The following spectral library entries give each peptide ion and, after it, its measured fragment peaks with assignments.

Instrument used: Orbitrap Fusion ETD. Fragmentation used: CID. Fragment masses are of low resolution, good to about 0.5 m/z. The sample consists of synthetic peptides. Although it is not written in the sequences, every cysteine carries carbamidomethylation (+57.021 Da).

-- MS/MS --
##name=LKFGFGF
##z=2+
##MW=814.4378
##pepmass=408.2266
"m/e","int","annotation"
"120.13","25","immonium F"
"129.09","238",""
"130.14","15",""
"166.08","56","y1"
"177.24","13",""
"197.20","78",""
"205.15","14",""
"223.15","55","y2"
"242.20","447","b2"
"243.21","40",""
"330.05","10",""
"352.20","45","y3-H2O"
"370.24","60","y3"
"371.26","12",""
"381.27","24",""
"385.48","33",""
"389.28","20","b3"
"390.29","18",""
"399.51","48",""
"427.20","18",""
"446.40","17",""
"512.04","43",""
"555.48","49",""
"556.29","38",""
"557.26","12",""
"560.64","13",""
"574.31","1000","y5"
"575.27","331","y5 isotope"
"576.35","13",""
"593.37","67","b5"
"594.33","23","b5 isotope"
"650.38","77","b6"
"651.41","32","b6 isotope"
"669.41","11",""
"702.41","152","y6"
"703.41","70","y6 isotope"
How sure: 0.99